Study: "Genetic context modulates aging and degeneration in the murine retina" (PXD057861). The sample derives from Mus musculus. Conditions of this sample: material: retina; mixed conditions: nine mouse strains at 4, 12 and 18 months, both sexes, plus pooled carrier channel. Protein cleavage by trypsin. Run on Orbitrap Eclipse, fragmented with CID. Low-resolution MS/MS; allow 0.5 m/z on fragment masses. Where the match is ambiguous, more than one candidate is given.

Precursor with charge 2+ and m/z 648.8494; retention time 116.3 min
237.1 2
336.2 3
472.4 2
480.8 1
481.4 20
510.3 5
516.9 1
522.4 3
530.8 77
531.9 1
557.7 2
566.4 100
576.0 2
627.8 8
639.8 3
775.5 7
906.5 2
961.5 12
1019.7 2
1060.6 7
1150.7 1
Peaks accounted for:
237.1  y2
336.2  y3
522.4  y4
775.5  b5
961.5  b6
481.4  b6²⁺
1060.6  b7
639.8  prec-H2O²⁺
Suggested sequence: (tmtpro)-VENGAWVAF
Posterior probability: 0.90
Could also be: none close
Modified residues: a TMTpro tag on the N-terminus | Elemental formula: C55[13C]7H90N12[15N]2O16 | Monoisotopic mass: 1295.6835 Da | Intensity explained: 22% | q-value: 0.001 | Protein match: Beta-crystallin A2 (Cryba2, Q9JJV1) | Species: Mus musculus | Measured neutral mass: 1295.684 Da